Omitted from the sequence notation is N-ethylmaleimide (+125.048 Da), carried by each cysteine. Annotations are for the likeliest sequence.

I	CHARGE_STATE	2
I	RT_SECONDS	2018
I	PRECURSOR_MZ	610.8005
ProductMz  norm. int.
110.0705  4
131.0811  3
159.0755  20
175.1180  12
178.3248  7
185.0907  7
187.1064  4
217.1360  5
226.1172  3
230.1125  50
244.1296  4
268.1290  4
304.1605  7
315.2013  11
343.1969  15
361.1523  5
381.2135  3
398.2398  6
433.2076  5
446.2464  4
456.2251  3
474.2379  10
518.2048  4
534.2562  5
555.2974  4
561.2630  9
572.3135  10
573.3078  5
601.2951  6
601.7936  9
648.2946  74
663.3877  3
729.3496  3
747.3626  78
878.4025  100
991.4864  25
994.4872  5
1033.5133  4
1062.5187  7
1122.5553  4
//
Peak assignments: [(175.1180, "y1"), (304.1605, "y2"), (433.2076, "y3"), (561.2630, "y4"), (648.2946, "y5"), (747.3626, "y6"), (878.4025, "y7"), (991.4864, "y8"), (1062.5187, "y9"), (159.0755, "b2"), (230.1125, "b3"), (343.1969, "b4"), (474.2379, "b5"), (573.3078, "b6"), (729.3496, "y6-H2O"), (456.2251, "b5-H2O"), (555.2974, "b6-H2O"), (131.0811, "a2"), (315.2013, "a4"), (601.7936, "p-H2O(2+)"), (187.1064, "internal VS")]
Rank 1: TGALMVSQEER (confidence 0.99)
Formula: C49H85N15O19S; Calculated monoisotopic mass: 1219.5867 Da; Precursor mass error: -0.2 ppm; Bonds covered: 9 of 10; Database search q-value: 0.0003; Taxon: Rhodotorula toruloides; Order not fixed by the main ion series: T1-G2

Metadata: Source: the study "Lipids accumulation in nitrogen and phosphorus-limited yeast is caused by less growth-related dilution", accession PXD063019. Species in the dataset: Yarrowia lipolytica and Rhodotorula toruloides. Sample conditions: strain: IFO0880; material: cells; method: label-free data-dependent acquisition, Orbitrap Fusion Lumos. Digestion enzyme: trypsin. The spectra were recorded with HCD fragmentation.